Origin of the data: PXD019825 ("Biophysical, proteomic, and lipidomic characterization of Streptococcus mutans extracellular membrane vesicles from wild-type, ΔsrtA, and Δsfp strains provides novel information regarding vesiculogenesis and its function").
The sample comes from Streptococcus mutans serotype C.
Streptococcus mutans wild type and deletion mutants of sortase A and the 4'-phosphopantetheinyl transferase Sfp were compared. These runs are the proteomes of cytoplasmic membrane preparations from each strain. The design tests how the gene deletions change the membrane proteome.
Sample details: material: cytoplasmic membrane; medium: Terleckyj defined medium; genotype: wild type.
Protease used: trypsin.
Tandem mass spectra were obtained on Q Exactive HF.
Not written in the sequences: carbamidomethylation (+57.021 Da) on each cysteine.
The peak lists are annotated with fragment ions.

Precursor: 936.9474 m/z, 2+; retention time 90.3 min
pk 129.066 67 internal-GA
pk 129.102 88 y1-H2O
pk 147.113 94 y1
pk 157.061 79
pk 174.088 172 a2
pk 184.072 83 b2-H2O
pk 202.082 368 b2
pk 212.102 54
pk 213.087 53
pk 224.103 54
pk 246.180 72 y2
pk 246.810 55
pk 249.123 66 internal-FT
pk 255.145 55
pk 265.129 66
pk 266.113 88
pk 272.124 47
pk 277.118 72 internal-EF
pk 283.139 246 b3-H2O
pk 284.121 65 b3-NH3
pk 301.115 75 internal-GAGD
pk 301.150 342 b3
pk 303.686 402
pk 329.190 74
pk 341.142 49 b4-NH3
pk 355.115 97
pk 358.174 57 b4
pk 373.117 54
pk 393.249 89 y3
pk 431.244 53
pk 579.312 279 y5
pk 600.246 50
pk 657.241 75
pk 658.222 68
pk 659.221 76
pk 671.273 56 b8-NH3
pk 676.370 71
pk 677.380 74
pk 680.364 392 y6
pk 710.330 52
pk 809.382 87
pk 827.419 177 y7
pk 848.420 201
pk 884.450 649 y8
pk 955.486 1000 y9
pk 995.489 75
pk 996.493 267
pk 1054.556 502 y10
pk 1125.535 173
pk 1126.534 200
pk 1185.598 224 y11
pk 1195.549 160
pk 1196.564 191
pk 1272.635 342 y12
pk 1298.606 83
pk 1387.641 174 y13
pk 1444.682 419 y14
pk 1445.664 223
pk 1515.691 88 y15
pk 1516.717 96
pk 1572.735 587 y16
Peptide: NSVGAGDSMVAGFTGEFVK 0.99
Calculated mass: 1871.8724 Da
Mass error: +4.2 ppm
Share of listed intensity explained: 67%
Bonds covered: 16 of 18
Precursor neutral mass: 1871.880 Da